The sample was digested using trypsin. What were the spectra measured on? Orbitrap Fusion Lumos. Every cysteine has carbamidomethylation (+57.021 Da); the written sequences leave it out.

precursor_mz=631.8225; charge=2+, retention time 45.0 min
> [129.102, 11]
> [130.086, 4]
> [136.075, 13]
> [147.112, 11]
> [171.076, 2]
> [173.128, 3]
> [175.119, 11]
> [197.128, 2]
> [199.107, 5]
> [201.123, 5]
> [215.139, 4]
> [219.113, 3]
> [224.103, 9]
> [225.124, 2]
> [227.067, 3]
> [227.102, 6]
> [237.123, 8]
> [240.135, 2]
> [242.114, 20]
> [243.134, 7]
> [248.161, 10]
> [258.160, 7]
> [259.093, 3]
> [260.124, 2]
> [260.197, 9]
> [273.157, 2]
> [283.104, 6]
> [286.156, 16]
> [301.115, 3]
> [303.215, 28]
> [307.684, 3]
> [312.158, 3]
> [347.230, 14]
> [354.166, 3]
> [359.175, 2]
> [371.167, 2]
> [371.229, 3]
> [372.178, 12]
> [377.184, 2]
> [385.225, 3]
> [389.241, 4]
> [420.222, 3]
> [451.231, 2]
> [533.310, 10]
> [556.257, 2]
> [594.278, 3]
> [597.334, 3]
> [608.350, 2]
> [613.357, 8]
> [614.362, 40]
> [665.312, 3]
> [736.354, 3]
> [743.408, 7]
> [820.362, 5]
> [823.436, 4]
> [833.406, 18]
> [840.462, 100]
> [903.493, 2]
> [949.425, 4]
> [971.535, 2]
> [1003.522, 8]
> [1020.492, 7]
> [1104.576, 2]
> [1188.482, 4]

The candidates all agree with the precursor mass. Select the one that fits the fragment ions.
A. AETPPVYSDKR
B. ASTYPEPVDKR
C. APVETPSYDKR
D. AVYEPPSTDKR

Option B. Compare the matched b and y ions: 2 for A, 9 for B, 2 for C and 2 for D.

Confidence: 99%
Interpreted peaks: imm. Y (136.075), y1 (175.119), internal-PV (197.128), internal-PE-CO (199.107), internal-PE (227.102), b3-H2O (242.114), b3 (260.124), y2 (303.215), y5^2 (307.684), internal-PVD (312.158), y5-NH3 (597.334), y5 (614.362), y6 (743.408), y7-NH3 (823.436), y7 (840.462), y8 (1003.522), y9 (1104.576)